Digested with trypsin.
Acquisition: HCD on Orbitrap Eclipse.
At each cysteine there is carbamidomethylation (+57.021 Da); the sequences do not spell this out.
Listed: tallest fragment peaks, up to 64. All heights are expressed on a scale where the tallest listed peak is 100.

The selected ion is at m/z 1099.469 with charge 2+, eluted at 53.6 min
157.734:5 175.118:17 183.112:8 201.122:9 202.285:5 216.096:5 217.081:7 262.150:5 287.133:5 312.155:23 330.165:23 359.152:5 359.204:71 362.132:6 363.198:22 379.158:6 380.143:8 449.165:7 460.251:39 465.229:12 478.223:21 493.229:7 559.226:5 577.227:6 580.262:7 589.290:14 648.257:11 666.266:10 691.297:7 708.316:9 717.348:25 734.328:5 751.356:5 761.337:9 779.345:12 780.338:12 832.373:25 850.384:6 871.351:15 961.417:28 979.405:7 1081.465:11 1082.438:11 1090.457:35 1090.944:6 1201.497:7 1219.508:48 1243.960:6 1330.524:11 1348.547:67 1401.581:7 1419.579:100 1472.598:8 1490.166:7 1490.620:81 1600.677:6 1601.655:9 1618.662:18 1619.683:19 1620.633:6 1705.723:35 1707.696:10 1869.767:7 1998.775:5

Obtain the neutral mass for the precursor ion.
The calculation (m/z − 1.00728) × 2 returns 2196.923 Da.

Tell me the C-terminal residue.
Arginine (R)

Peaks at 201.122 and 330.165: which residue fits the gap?
The step is 129.043; glutamate (E) has residue mass 129.043 and matches it.

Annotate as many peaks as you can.
* 175.12 = y1
* 262.15 = y2
* 359.20 = y3
* 460.25 = y4
* 589.29 = y5
* 717.35 = y6
* 832.37 = y7
* 961.42 = y8
* 1090.46 = y9
* 1219.51 = y10
* 1348.55 = y11
* 1419.58 = y12
* 1490.62 = y13
* 1618.66 = y14
* 1705.72 = y15
* 201.12 = b2
* 330.17 = b3
* 493.23 = b4
* 580.26 = b5
* 708.32 = b6
* 779.35 = b7
* 850.38 = b8
* 1201.50 = y10-H2O
* 1330.52 = y11-H2O
* 666.27 = y11-NH3++
* 1401.58 = y12-H2O
* 1472.60 = y13-H2O
* 1600.68 = y14-H2O
* 1601.66 = y14-NH3
* 183.11 = b2-H2O
* 312.16 = b3-H2O
* 691.30 = b6-NH3
* 761.34 = b7-H2O
* 465.23 = a4
* 751.36 = a7
* 1090.94 = prec-NH3++
* 216.10 = internal SQ
* 217.08 = internal SE
* 287.13 = internal SQA
* 359.15 = internal QET
* 362.13 = internal SEY-H2O
* 379.16 = internal YSQ
* 380.14 = internal SEY

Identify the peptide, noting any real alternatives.
LSEYSQAAEEEEDQETPSR 99%

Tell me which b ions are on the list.
b2, b3, b4, b5, b6, b7 and b8.

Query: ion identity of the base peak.
For m/z 1419.579, the assignment is y12: the last 12 residues (AEEEEDQETPSR), charge 1+.

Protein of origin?
Apoptotic chromatin condensation inducer in the nucleus (Acin1, A0A9J7F2V6), residues 238 to 256 (not unique: other genes encoding it, 1).

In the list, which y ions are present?
y1, y2, y3, y4, y5, y6, y7, y8, y9, y10, y11, y12, y13, y14 and y15.